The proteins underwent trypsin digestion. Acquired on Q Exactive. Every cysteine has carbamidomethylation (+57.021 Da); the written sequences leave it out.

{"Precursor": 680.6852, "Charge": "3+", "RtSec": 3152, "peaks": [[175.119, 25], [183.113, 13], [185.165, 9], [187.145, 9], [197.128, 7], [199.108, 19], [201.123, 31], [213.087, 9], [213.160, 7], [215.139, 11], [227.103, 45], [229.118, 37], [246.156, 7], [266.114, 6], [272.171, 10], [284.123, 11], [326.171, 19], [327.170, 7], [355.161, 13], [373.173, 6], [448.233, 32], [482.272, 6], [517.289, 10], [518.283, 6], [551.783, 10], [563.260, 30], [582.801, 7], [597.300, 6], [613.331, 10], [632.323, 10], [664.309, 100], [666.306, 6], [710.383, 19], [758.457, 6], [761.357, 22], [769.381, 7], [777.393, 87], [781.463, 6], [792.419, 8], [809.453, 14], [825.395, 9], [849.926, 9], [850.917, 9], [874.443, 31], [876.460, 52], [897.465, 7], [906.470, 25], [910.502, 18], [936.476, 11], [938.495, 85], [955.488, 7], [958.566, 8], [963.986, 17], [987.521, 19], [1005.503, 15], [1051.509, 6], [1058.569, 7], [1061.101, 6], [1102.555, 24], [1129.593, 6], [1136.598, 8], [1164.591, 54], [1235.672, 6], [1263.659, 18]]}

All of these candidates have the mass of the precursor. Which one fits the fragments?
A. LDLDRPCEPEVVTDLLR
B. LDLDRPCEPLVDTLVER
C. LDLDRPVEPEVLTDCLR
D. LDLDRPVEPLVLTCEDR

Answer C: LDLDRPVEPEVLTDCLR. The b and y ion matches total 8 for A, 8 for B, 22 for C and 14 for D.

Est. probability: 99%
Assignments: [(175.119, "y1 +R"), (448.233, "y3 +CL"), (563.260, "y4 +D"), (664.309, "y5 +T"), (777.393, "y6 +L"), (876.460, "y7 +V"), (1005.503, "y8 +E"), (1102.555, "y9 +P"), (551.783, "y9++"), (792.419, "y13++"), (849.926, "y14++ +D"), (906.470, "y15++ +L"), (963.986, "y16++ +D"), (229.118, "b2 +LD"), (613.331, "b5 +LDR"), (710.383, "b6 +P"), (809.453, "b7 +V"), (938.495, "b8 +E"), (518.283, "b9++ +P"), (1164.591, "b10 +E"), (582.801, "b10++"), (1263.659, "b11 +V"), (897.465, "y15-H2O++"), (201.123, "a2"), (910.502, "a8"), (1136.598, "a10"), (1235.672, "a11"), (185.165, "internal VL-CO"), (187.145, "internal LT-CO"), (197.128, "internal PV"), (199.108, "internal EP-CO"), (213.160, "internal VL"), (215.139, "internal LT"), (227.103, "internal EP"), (326.171, "internal PVE"), (482.272, "internal LDRP")]